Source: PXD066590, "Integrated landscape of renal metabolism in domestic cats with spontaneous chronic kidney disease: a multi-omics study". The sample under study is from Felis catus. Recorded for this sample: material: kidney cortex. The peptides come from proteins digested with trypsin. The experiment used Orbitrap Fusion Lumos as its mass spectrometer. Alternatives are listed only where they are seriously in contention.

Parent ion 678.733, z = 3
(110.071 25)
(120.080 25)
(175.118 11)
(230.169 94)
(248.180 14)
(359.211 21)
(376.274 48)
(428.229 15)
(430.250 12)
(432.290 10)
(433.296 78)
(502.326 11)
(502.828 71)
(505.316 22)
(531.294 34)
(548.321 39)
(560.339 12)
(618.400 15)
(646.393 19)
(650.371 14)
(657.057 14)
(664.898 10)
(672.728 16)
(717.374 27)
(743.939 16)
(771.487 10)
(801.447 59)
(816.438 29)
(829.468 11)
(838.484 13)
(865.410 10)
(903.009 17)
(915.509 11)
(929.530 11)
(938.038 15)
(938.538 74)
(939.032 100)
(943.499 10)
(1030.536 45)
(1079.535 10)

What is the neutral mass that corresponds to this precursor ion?
Take the m/z, subtract 1.00728, multiply what remains by 3, and you get 2033.177 Da.

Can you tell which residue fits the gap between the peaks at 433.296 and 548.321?
Taking the difference yields 115.025, in agreement with asparagine (N) with deamidation, residue mass 115.027.

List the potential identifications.
(tmt)-EATWVVDVK(tmt)N(deam)GK(tmt)
Probability: 0.99

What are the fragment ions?
intact tag = 230.169, b1 = 359.211, y1 = 376.274, b2 = 430.250, y2 = 433.296, y5^2+ = 502.828, b3 = 531.294, y3 = 548.321, y6^2+ = 560.339, precursor-H2O^3+ = 672.728, b4 = 717.374, b9^2+ = 743.939, b10^2+ = 801.447, b5 = 816.438, y11^2+ = 838.484, b6 = 915.509, b7 = 1030.536

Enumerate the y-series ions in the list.
y1, y2, y3, y5, y6 and y11.

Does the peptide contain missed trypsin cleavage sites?
1, after K9.